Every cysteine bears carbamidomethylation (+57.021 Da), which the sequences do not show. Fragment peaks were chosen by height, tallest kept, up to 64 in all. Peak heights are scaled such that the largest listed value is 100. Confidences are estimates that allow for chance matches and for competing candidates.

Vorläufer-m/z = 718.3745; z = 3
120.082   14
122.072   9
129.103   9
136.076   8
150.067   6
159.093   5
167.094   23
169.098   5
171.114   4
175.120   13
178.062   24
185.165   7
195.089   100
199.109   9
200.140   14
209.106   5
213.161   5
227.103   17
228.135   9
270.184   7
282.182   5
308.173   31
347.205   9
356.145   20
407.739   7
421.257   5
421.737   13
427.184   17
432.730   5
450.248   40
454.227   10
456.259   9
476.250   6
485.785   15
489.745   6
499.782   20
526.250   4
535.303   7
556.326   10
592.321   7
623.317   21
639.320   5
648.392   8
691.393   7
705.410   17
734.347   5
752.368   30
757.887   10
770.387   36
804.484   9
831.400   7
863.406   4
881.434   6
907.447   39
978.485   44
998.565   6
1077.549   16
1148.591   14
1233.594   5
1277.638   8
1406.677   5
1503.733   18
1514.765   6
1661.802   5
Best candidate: NLNTPVPAIIQEYVDHSSR
Probability: 90%
Not ruled out: none
Modifications: none; Elemental formula: C94H149N27O31; Calculated monoisotopic mass: 2152.0913 Da; Mass error: +4.8 ppm; Intensity explained: 8%; Bond coverage: 5 of 18; Neutral mass: 2152.102 Da
Interpreted peaks:
136.08 → imm Y
175.12 → y1
200.14 → a2
228.14 → b2
757.89 → y13++
863.41 → y7
1233.59 → y10
1514.77 → y13

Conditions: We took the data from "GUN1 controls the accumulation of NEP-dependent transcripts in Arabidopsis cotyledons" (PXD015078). Taxon: Arabidopsis thaliana. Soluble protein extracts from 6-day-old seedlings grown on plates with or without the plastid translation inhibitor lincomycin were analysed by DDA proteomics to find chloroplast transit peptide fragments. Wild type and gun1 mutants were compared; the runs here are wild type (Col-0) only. Sample conditions: strain: Col-0; genotype: wild type; material: seedlings (cotyledons); treatment: none (no lincomycin); time: 6 days after sowing; extract: soluble protein fraction. The proteins underwent trypsin digestion. Spectra from Q Exactive.